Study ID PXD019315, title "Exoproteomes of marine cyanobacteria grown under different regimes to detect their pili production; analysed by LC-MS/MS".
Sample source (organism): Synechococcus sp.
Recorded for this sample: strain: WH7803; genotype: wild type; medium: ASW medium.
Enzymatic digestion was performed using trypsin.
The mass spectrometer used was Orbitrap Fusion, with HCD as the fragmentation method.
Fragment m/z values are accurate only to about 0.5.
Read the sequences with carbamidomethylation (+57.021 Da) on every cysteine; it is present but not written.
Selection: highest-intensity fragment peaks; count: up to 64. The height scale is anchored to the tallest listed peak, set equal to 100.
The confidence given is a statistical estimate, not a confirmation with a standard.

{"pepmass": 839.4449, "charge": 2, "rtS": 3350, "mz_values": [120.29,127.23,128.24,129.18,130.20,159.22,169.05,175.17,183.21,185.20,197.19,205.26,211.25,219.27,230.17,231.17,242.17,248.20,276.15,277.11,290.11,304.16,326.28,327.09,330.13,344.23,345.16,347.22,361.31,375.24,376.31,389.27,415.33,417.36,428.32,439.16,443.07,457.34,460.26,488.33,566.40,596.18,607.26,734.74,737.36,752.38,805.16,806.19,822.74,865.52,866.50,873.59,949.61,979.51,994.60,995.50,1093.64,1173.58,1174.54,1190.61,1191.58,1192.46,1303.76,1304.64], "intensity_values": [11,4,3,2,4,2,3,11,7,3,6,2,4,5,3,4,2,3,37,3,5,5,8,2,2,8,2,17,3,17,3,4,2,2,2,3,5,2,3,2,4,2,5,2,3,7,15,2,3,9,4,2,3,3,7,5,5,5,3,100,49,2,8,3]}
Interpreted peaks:
| m/z | ion |
|---|---|
| 175.17 | y1 +R |
| 290.11 | y2 +D |
| 566.40 | y4 +FE |
| 752.38 | y6 +SV |
| 865.52 | y7 +I |
| 994.60 | y8 +E |
| 1093.64 | y9 +V |
| 1190.61 | y10 +P |
| 1303.76 | y11 +I |
| 276.15 | b3 +AGF |
| 375.24 | b4 +V |
| 488.33 | b5 +I |
| 1173.58 | y10-NH3 |
| 248.20 | a3 |
| 347.22 | a4 |
| 460.26 | a5 |
| 120.29 | Imm-F |
| 376.31 | b4 13C |
| 866.50 | y7 13C |
| 1174.54 | y10-NH3 13C |
| 1191.58 | y10 13C |
| 1304.64 | y11 13C |
Sequences that fit:
  AGFVIPVEISVFEDR | 99%
Theoretical neutral mass: 1676.8774 Da
Precursor mass error: -1.3 ppm
Backbone bonds with an ion: 10 of 14
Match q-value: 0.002
Observed mass: 1676.875 Da
Residues the ladder does not order: A1-F3, S10-V11, F12-E13